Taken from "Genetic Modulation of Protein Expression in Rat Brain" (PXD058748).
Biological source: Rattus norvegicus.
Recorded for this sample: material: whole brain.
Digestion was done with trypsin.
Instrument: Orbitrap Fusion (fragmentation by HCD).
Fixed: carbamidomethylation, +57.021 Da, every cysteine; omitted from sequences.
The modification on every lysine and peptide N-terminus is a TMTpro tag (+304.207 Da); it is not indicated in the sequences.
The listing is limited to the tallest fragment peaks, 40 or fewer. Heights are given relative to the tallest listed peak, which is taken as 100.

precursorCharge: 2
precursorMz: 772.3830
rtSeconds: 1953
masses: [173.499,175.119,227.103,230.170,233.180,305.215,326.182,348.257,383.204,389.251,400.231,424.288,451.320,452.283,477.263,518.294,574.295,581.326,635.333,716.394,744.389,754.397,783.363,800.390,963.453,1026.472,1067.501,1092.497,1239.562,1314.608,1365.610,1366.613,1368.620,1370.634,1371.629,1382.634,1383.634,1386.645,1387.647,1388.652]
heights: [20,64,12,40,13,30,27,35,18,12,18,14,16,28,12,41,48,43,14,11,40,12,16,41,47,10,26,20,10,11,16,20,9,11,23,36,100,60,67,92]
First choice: GDSAFEDETLR
Estimated probability: 99%
Mods: only the fixed ones; Chemical formula: C59[13C]7H103N15[15N]2O25; Precursor mass error: +1.8 ppm; Explained intensity: 18%; Backbone bonds with an ion: 5 of 10; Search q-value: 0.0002; Organism: Rattus norvegicus
Assigned peaks:
175.119,y1+
389.251,y3+
518.294,y4+
1067.501,y9+
477.263,b2+
635.333,b4+
1026.472,b7+
305.215,whole tag